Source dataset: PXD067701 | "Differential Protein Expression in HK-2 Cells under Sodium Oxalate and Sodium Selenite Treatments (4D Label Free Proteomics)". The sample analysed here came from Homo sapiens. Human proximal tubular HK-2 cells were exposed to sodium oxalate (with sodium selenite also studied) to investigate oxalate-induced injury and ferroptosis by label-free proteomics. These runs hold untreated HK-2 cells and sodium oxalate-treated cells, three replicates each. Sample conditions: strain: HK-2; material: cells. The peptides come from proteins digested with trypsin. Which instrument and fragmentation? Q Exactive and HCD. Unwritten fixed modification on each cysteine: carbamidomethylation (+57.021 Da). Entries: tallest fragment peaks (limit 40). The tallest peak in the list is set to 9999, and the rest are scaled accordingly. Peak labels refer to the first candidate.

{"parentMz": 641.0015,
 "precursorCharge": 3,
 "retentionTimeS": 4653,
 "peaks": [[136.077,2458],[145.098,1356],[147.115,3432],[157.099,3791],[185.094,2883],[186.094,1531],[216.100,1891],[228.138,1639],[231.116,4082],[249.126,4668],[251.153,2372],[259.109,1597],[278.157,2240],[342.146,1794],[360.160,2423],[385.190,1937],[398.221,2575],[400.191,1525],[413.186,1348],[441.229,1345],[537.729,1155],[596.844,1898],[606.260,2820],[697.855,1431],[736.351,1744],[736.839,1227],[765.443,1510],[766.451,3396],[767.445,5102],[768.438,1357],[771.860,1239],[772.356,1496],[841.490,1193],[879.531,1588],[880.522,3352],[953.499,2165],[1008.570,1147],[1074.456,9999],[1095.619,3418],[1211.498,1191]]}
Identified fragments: y7 at 841.490, y12++ at 697.855, b2 +LN at 228.138, immonium Y at 136.077
Candidates, best first:
1. LNEAVGAMMYHTITLTR (prob. 45%)
2. another sequence or form (prob. 55%)
Neutral mass: 1919.983 Da